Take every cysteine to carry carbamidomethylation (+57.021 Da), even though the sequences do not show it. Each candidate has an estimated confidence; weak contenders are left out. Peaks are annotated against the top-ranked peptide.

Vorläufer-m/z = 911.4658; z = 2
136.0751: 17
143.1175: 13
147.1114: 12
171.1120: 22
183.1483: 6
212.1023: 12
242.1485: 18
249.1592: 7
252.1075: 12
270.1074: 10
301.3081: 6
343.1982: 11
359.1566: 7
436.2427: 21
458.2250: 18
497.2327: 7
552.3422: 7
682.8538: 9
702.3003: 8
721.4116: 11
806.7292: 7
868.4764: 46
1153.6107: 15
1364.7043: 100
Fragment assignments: 147.1114 is y1 +K; 436.2427 is y4 +STT; 721.4116 is y7 +ATI; 868.4764 is y8 +F; 1153.6107 is y11 +DGI; 1364.7043 is y13 +PN; 682.8538 is y13^2+; 171.1120 is b2 +VA; 242.1485 is b3 +A; 343.1982 is b4 +T; 458.2250 is b5 +D; 143.1175 is a2; 212.1023 is int PN; 359.1566 is int AATD; 497.2327 is int PNDGI
Candidates, best first: {"VAATDPNDGIFATISTTK": "firm, 99%"}
Modifications: none
Monoisotopic mass: 1820.9156 Da
Share of listed intensity explained: 80%
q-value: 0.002
Measured neutral mass: 1820.917 Da

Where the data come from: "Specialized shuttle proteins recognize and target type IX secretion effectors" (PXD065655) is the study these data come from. Species: Flavobacterium johnsoniae. Conditions of this sample: strain: CJ1827 (streptomycin-resistant derivative of ATCC 17061); material: cell lysate; medium: Casitone Yeast Extract (CYE); extract: anti-GFP co-immunoprecipitation after DSSO cross-linking. Cleavage enzyme: trypsin. The spectra were recorded on Q Exactive Plus. Processing: isotope clusters collapsed and converted to charge 1; other peaks left as measured.